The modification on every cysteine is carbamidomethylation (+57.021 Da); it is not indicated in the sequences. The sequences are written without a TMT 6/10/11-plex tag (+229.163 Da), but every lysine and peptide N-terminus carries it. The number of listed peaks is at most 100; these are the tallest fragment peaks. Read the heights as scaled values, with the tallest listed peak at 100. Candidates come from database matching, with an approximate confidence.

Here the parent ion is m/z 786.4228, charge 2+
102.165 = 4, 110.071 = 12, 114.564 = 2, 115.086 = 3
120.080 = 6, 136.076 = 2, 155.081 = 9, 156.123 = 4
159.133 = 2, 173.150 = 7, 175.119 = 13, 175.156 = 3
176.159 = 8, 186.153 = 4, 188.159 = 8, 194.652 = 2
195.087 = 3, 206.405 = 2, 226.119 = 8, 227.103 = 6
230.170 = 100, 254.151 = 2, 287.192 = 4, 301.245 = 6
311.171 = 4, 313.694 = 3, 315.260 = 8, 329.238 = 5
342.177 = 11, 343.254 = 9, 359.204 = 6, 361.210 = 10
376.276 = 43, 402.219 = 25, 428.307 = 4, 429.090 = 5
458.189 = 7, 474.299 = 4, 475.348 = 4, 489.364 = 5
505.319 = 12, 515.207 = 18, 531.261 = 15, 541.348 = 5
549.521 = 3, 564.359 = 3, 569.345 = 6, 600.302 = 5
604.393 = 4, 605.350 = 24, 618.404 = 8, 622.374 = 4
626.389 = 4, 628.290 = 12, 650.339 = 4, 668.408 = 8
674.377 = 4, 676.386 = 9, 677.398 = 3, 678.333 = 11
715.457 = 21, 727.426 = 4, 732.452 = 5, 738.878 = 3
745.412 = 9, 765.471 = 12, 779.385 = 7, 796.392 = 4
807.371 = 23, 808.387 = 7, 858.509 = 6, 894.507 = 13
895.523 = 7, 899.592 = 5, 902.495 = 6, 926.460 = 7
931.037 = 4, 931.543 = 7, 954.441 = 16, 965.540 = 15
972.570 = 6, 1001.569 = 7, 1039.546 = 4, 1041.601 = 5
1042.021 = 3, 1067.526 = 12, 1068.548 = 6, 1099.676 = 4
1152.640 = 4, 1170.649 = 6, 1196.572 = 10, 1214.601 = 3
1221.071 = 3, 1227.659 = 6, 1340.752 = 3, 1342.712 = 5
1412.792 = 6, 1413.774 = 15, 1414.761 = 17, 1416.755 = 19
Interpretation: GDEFEFLEK
P(correct): 0.99
Competing matches: none in contention
Chemical formula: C67[13C]8H112N12[15N]2O22
Error: +1.6 ppm
Matched intensity: 36%
Bonds covered: 8 of 8
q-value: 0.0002
Protein match: E3 ubiquitin/ISG15 ligase TRIM25 (Trim25, Q6P7B3)
Protein's organism: Rattus norvegicus
Order taken from the database: none
Fragment matches:
- immonium F, 120.080
- whole tag, 230.170
- b1, 287.192
- y1, 376.276
- b2, 402.219
- y2, 505.319
- b3, 531.261
- y3, 618.404
- a4, 650.339
- b4, 678.333
- y4, 765.471
- b5, 807.371
- y5, 894.507
- b6, 954.441
- b7, 1067.526
- b8, 1196.572

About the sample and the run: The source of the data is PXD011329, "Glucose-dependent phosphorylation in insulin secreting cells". The material is from Rattus norvegicus. RIPA lysis, TCEP reduction, iodoacetamide alkylation, methanol/chloroform precipitation, trypsin/LysC digestion, TMT10plex labelling and pooling, TiO2 phosphopeptide enrichment; nano RP-LC MS/MS on an LTQ Orbitrap Elite with C18 PepMap columns. Proteolysis: trypsin. MS instrument: LTQ Orbitrap Elite.